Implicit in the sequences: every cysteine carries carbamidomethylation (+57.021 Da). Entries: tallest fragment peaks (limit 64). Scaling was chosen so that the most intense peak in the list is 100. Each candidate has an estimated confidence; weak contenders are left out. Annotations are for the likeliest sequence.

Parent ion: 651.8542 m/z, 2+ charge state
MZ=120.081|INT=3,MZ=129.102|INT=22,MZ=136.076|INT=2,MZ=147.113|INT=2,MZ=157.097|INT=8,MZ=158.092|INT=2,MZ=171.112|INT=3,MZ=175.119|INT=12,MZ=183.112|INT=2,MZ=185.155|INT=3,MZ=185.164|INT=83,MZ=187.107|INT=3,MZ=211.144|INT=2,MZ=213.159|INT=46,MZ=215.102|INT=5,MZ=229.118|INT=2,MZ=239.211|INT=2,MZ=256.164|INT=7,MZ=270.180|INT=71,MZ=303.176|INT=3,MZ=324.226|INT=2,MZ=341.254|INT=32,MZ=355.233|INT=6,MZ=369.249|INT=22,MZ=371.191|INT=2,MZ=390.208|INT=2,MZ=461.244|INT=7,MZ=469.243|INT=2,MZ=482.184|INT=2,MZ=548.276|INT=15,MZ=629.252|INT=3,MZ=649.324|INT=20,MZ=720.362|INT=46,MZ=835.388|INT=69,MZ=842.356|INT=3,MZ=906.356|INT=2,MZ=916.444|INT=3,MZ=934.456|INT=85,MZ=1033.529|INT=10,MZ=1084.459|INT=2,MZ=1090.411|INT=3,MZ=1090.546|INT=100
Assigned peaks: int. GV-CO 129.10, int. GV 157.10, y1-NH3 158.09, int. IG 171.11, y1 175.12, a2 185.16, int. VN(deam)-CO 187.11, b2 213.16, int. VN(deam) 215.10, int. GVV 256.16, b3 270.18, y3 303.18, a4 341.25, b4 369.25, int. GVVN(deam) 371.19, y4 390.21, y5 461.24, y6 548.28, y7 649.32, y8 720.36, y9 835.39, y10-H2O 916.44, y10 934.46, y11 1033.53, y12 1090.55
Potential peptides:
1. VIGVVN(deam)ATSASGAR - confident
Formula: C54H95N17O20
Precursor mass error: -0.1 ppm
Matched intensity: 94%
Bonds covered: 11 of 13
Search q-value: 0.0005
Measured neutral mass: 1301.694 Da
Residues the ladder does not order: V1-I2, G12-A13

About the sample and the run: Cleaved with trypsin. Tandem mass spectra were obtained on Q Exactive HF.